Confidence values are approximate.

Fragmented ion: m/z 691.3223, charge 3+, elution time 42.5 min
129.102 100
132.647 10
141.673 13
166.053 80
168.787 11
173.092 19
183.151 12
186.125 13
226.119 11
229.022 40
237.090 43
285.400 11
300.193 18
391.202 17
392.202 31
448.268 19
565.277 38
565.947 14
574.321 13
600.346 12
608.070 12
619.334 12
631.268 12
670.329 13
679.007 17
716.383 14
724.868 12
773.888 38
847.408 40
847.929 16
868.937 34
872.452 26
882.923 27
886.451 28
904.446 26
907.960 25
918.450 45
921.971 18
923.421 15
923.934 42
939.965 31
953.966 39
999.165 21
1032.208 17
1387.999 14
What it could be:
1) KARLAEQAERYDDM(ox)AAAM(ox) - very likely, 90%
Molecular formula: C84H138N26O31S2; Monoisotopic mass: 2070.9463 Da; Error: -0.6 ppm; Intensity explained: 31%; Bond coverage: 6 of 17; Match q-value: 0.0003; Source protein: 14-3-3 protein gamma (YWHAG, P61981); Position in protein: 10-27; Organism: Homo sapiens; Observed mass: 2070.945 Da; Order not shown by the fragments: K1-D12
Peak assignments:
166.053	y1
237.090	y2
716.383	b12++
773.888	b13++
847.408	b14++
882.923	b15++
918.450	b16++
953.966	b17++
173.092	y2-CH4SO

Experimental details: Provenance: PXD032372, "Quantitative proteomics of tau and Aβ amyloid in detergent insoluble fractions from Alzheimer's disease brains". In terms of species, the sample is from Homo sapiens. Experimental condition: material: frontal cortex; clinical group: Alzheimer's disease. Cleavage enzyme: Lys-N. MS instrument: Orbitrap Eclipse | fragmentation: HCD.